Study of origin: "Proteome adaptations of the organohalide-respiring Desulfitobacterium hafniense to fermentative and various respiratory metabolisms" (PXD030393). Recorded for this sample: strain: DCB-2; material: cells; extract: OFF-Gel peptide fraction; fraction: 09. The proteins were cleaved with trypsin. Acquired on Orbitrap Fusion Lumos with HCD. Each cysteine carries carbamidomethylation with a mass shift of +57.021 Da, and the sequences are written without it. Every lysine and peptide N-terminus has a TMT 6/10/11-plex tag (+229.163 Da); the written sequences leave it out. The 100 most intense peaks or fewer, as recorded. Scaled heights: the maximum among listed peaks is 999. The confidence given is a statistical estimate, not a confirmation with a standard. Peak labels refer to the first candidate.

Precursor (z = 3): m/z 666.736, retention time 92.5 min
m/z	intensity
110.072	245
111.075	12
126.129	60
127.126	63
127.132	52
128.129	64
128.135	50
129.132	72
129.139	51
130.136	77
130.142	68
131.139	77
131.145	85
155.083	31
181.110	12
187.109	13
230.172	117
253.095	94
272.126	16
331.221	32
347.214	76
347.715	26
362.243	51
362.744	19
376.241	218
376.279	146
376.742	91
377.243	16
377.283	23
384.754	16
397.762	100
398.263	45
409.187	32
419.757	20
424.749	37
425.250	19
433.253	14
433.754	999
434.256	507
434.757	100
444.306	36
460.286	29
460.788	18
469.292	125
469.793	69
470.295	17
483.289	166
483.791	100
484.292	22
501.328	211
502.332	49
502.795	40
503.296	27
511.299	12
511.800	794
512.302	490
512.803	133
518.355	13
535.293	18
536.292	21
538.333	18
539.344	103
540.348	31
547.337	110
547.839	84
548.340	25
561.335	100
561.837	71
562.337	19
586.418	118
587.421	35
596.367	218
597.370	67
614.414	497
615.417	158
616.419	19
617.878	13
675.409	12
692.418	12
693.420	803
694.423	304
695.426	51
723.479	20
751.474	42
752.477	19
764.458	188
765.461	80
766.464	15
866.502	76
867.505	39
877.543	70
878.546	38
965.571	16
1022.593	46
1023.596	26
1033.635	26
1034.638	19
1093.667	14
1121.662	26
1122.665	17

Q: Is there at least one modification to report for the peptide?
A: No modifications to list.

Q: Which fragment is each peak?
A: immonium H (110.072); immonium H iso1 (111.075); reporter ion (126.129); reporter ion (127.126); reporter ion (127.132); reporter ion (128.129); reporter ion (128.135); reporter ion (129.132); reporter ion (129.139); reporter ion (130.136); reporter ion (130.142); reporter ion (131.139); reporter ion (131.145); int. PG (155.083); intact tag (230.172); int. HD (253.095); int. DVG (272.126); b1 (331.221); y4++ (347.214); y4++ iso1 (347.715); b5++ (376.241); y1 (376.279); b5++ iso1 (376.742); b5++ iso2 (377.243); y1 iso1 (377.283); int. HDVG (409.187); b6-H2O++ (424.749); b6-H2O++ iso1 (425.250); b6++ (433.754); b6++ iso1 (434.256); b6++ iso2 (434.757); b2 (444.306); b7++ (483.289); b7++ iso1 (483.791); b7++ iso2 (484.292); b3 (501.328); b3 iso1 (502.332); b8-H2O++ (502.795); b8-H2O++ iso1 (503.296); b8++ (511.800); b8++ iso1 (512.302); b8++ iso2 (512.803); y2 (539.344); y2 iso1 (540.348); b9++ (561.335); b9++ iso1 (561.837); b9++ iso2 (562.337); a4 (586.418); a4 iso1 (587.421); y3 (596.367); y3 iso1 (597.370); b4 (614.414); b4 iso1 (615.417); b4 iso2 (616.419); b10++ (617.878); y4-H2O (675.409); y4 (693.420); y4 iso1 (694.423); y4 iso2 (695.426); a5 (723.479); b5 (751.474); b5 iso1 (752.477); y5 (764.458); y5 iso1 (765.461); y5 iso2 (766.464); b6 (866.502); b6 iso1 (867.505); y6 (877.543); y6 iso1 (878.546); b7 (965.571); b8 (1022.593); b8 iso1 (1023.596); y8 (1033.635); y8 iso1 (1034.638); a9 (1093.667); b9 (1121.662); b9 iso1 (1122.665)

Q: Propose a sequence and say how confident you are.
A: TLGLHDVGVLAPGYK (very strong, 99%)

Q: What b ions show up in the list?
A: b1, b2, b3, b4, b5, b6, b7, b8, b9 and b10.

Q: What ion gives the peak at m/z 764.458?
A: m/z 764.458 is assigned as y5, that is, the last 5 residues (APGYK), charge 1+.

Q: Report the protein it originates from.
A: 5-methylthioadenosine/S-adenosylhomocysteine deaminase (mtaD, B8FRL9), residues 346 to 360.

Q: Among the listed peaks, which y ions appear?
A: y1, y2, y3, y4, y5, y6 and y8.